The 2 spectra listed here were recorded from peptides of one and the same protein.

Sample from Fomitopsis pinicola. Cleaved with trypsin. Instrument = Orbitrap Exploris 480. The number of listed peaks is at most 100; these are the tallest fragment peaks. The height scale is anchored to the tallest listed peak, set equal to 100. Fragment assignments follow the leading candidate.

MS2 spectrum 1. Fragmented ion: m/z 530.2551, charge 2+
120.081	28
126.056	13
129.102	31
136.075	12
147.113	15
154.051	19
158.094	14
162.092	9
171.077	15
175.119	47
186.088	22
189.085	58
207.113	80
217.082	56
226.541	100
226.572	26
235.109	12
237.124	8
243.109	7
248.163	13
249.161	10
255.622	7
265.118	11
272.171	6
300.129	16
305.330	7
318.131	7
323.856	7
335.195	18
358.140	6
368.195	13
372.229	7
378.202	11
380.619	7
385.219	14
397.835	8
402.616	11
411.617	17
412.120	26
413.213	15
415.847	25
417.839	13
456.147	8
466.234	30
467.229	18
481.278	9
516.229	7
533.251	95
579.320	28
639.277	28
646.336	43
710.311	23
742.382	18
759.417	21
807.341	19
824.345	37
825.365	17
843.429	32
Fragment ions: 147.113 = y(1) +K | 248.163 = y(2) +T | 335.195 = y(3) +S | 466.234 = y(4) +M | 579.320 = y(5) +I | 742.382 = y(6) +Y | 843.429 = y(7) +T | 217.082 = b(2) +SE | 318.131 = b(3) +T | 129.102 = y(1)-H2O | 413.213 = y(7)-H2O++ | 189.085 = a(2) | 378.202 = int. TYI | 136.075 = imm. Y
Rank 1: SETYIMSTK
Estimated confidence: 99%
Likely interfering peptide: GGGQIIPTC[+57.0215]R (2+), giving 175.119 = y(1) | 300.129 = b(4) | 533.251 = y(4) | 646.336 = y(5) | 759.417 = y(6)

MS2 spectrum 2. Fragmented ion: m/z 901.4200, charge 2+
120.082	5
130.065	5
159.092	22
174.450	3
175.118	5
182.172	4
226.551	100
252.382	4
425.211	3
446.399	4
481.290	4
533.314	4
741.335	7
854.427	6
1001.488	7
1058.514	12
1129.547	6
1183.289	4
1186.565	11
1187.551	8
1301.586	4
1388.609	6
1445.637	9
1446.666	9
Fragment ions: 175.118 = y(1) +R | 741.335 = y(6) | 854.427 = y(7) +L | 1001.488 = y(8) +F | 1058.514 = y(9) +G | 1129.547 = y(10) +A | 1186.565 = y(11) +G | 1301.586 = y(12) +D | 1388.609 = y(13) +S | 1445.637 = y(14) +G | 120.082 = imm. F | 159.092 = imm. W
Rank 1: LGWGSDGAGFLYNAMSR
Estimated confidence: 99%

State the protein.
FAD/NAD-binding domain-containing protein (FOMPIDRAFT_129535, S8DSZ9, Fomitopsis schrenkii).

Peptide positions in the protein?
SETYIMSTK (398-406), LGWGSDGAGFLYNAMSR (468-484).

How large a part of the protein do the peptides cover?
In residues: 26 of 616, or 4%.